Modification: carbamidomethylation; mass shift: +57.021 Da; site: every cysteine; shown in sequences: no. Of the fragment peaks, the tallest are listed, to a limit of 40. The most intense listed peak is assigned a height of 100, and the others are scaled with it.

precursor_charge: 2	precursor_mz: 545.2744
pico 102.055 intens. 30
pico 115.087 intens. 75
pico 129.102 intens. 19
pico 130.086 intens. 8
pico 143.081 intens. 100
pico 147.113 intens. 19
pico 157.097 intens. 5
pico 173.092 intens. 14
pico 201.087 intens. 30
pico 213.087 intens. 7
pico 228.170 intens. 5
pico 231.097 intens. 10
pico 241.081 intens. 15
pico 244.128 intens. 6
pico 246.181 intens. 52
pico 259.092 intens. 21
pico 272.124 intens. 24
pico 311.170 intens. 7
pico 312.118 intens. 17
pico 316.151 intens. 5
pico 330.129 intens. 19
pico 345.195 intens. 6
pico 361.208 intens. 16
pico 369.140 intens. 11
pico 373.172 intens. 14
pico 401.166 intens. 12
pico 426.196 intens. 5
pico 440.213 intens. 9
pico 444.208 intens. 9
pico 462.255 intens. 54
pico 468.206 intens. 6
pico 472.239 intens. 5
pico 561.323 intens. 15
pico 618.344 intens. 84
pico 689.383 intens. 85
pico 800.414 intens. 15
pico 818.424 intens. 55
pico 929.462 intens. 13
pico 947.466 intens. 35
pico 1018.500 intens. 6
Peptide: AAEEAGVTDVK
Certainty: firm, 99%
Other possibilities: none close
Formula: C45H76N12O19
Calculated monoisotopic mass: 1088.5350 Da
Precursor error: -0.7 ppm
Observed mass: 1088.534 Da
Order not shown by the fragments: none
Peak identities: 147.113 y1 +K; 246.181 y2 +V; 361.208 y3 +D; 462.255 y4 +T; 561.323 y5 +V; 618.344 y6 +G; 689.383 y7 +A; 345.195 y7^2+; 818.424 y8 +E; 947.466 y9 +E; 1018.500 y10 +A; 143.081 b2 +AA; 272.124 b3 +E; 401.166 b4 +E; 129.102 y1-18; 130.086 y1-17; 228.170 y2-18; 800.414 y8-18; 929.462 y9-18; 115.087 a2; 244.128 a3; 373.172 a4; 157.097 GV internal; 173.092 AE-28 internal; 201.087 AE internal; 231.097 EE-28 internal; 241.081 EE-18 internal; 259.092 EE internal; 312.118 AEE-18 internal; 316.151 VTD internal; 330.129 AEE internal; 102.055 immonium E

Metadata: The proteins underwent trypsin digestion. Fragmentation was carried out by HCD.